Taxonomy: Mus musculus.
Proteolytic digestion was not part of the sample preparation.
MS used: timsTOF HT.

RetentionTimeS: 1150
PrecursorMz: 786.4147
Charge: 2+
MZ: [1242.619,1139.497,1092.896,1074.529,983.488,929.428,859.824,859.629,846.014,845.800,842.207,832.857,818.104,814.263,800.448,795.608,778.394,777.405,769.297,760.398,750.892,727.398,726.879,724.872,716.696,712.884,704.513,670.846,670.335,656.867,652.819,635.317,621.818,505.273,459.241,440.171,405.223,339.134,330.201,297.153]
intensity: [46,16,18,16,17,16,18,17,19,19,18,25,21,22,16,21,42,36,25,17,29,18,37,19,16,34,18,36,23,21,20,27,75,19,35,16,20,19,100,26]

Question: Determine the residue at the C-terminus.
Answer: Threonine, symbol T.

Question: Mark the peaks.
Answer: 297.153 = b3, 330.201 = y3, 405.223 = int PAVH, 459.241 = y4, 621.818 = b12 2+, 670.335 = b13 2+, 726.879 = b14 2+, 750.892 = y14 2+, 777.405 = prec-H2O 2+, 800.448 = b8, 1242.619 = b12

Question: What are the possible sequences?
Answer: APQPAVHVQGQEPLT, 0.99

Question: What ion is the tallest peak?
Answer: That's y3 at m/z 330.201, in other words the last 3 residues (PLT), charge 1+.

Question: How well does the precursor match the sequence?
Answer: Compared with the calculated m/z (786.4125), the error amounts to +2.9 ppm.

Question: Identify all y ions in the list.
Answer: y3, y4 and y14.

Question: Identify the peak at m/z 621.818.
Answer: m/z 621.818 is identified as b12 2+, representing the first 12 residues (APQPAVHVQGQE), charge 2+.